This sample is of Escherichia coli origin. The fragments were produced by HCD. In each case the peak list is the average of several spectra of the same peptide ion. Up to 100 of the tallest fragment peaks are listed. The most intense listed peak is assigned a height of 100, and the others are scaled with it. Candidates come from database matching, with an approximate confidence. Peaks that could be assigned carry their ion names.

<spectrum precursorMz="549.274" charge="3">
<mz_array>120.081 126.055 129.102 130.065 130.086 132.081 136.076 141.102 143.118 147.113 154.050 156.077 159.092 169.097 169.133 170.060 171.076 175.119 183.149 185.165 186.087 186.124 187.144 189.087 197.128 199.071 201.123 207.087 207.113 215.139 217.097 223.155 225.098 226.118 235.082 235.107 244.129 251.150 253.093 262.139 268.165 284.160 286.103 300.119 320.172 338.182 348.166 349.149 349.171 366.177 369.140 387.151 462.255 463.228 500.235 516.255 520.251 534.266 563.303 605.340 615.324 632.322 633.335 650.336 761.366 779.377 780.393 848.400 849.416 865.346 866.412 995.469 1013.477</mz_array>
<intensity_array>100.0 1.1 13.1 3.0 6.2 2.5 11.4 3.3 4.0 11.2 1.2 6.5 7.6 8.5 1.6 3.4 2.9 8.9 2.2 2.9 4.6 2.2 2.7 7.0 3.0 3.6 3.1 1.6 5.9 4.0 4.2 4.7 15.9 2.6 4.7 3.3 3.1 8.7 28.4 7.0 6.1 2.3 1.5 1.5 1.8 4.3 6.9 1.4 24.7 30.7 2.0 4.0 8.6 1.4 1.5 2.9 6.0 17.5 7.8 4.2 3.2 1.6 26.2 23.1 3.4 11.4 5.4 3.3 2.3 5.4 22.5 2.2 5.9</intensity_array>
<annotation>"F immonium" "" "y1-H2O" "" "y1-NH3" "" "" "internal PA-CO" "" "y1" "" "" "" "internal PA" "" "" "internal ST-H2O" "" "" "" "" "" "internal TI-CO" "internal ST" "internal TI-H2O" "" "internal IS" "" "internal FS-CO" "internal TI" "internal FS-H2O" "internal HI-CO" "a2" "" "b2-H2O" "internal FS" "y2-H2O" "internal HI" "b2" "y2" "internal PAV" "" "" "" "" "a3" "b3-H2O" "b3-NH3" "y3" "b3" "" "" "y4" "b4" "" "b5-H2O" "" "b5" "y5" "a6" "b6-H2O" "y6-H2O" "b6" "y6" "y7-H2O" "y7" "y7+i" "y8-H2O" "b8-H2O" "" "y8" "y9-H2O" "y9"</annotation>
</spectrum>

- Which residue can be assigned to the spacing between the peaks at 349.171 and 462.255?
  The match is leucine or isoleucine (L/I): gap 113.084, residue mass 113.084.

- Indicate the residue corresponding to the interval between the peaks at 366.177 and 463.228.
  The gap equals 97.051 and corresponds to proline (P), which has a residue mass of 97.053.

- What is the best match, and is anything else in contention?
  N[Deamidated]HIPAVFSESTISDK, 99%

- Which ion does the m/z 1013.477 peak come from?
  The peak at m/z 1013.477 belongs to y9, i.e. the last 9 residues (FSESTISDK), charge 1+.

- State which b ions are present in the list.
  b2, b3, b4, b5 and b6.

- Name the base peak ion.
  The peak at m/z 120.081 is assigned to F immonium, which represents the immonium ion of phenylalanine.

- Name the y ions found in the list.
  y1, y2, y3, y4, y5, y6, y7, y8 and y9.